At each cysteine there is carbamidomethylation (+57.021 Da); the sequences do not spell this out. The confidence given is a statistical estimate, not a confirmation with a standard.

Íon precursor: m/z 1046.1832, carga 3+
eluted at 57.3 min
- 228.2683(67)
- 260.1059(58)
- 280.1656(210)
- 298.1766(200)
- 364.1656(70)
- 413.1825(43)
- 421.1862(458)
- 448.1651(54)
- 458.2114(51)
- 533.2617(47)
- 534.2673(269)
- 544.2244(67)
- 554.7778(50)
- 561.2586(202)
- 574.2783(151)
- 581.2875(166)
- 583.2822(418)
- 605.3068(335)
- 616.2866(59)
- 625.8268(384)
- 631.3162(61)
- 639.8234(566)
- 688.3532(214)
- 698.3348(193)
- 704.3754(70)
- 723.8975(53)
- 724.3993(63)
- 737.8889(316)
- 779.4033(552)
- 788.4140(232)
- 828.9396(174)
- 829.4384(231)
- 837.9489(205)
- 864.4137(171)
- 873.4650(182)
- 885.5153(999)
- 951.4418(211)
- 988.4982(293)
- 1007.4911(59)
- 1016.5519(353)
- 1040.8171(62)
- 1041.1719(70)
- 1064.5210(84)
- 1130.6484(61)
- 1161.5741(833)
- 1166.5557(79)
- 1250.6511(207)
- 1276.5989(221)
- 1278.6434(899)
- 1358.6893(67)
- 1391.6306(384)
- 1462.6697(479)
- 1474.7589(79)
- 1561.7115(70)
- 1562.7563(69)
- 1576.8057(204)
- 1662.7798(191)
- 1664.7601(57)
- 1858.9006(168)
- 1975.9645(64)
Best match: GLDAEIRDHTGLPVTVADDPLSCVALGCGK - secure
PTMs: only the fixed ones
Share of listed intensity explained: 75%
Backbone bonds with an ion: 19 of 29
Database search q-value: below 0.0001
Measured neutral mass: 3135.528 Da
Peaks accounted for:
- 260.1059: internal CV
- 280.1656: internal PVT-H2O
- 298.1766: internal PVT
- 364.1656: y3
- 421.1862: y4
- 534.2673: y5
- 554.7778: b10++
- 574.2783: b11-H2O++
- 581.2875: y11++
- 583.2822: b11++
- 605.3068: y6
- 631.3162: b12-NH3++
- 639.8234: b12++
- 688.3532: b13++
- 704.3754: y7
- 737.8889: b14++
- 779.4033: b15-H2O++
- 788.4140: b15++
- 828.9396: b16-H2O++
- 829.4384: b16-NH3++
- 837.9489: b16++
- 864.4137: y8
- 873.4650: b17++
- 951.4418: y9
- 988.4982: b19++
- 1007.4911: b9
- 1064.5210: y10
- 1161.5741: y11
- 1250.6511: a12
- 1276.5989: y12
- 1278.6434: b12
- 1358.6893: b26++
- 1391.6306: y13
- 1462.6697: y14
- 1474.7589: b14
- 1561.7115: y15
- 1662.7798: y16
- 1858.9006: y18
- 1975.9645: b19

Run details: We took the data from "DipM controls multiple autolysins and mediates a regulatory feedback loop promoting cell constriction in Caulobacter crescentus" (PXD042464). This one is from Caulobacter vibrioides. The sample: strain: NA1000 derivative; material: cells; extract: anti-FLAG co-immunoprecipitation after formaldehyde crosslinking. Proteins were cut into peptides with trypsin. Data were collected with HCD fragmentation on Q Exactive Plus.